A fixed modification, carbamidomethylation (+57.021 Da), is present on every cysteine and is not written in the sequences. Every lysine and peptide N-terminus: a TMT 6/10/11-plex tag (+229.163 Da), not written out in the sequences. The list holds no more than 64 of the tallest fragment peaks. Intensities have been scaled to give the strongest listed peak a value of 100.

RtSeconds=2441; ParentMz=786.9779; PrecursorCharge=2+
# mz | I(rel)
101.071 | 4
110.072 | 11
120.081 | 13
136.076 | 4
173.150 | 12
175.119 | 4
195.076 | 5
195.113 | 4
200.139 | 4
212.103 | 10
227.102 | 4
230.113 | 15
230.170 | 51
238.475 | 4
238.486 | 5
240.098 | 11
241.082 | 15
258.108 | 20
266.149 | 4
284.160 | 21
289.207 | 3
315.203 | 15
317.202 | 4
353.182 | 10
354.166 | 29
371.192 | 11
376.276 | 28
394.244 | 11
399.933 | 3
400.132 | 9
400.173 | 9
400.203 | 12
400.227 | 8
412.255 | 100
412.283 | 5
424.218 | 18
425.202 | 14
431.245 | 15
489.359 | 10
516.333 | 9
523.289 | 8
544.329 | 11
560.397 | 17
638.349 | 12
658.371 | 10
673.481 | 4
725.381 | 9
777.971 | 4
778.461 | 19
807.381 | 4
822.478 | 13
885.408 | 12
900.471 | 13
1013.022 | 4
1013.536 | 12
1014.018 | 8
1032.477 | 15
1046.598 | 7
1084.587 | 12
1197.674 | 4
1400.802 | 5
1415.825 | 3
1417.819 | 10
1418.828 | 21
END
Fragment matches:
101.071 → imm. Q
230.170 → tag ion
289.207 → a1
317.202 → b1
376.276 → y1
412.255 → int. NLAL
431.245 → b2
489.359 → y2
516.333 → a3
544.329 → b3
560.397 → y3
658.371 → b4
673.481 → y4
777.971 → precursor-H2O^2
778.461 → precursor-NH3^2
900.471 → b6
1084.587 → b8
1197.674 → b9
Match: SNLNQNLALK
Estimated probability: 99%
Monoisotopic mass: 1571.9401 Da
Backbone bonds with an ion: 8 of 9
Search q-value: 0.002

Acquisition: Sample species: Rattus norvegicus. Digestion of the proteins employed trypsin. Fragmentation was carried out by HCD, with Q Exactive as the instrument.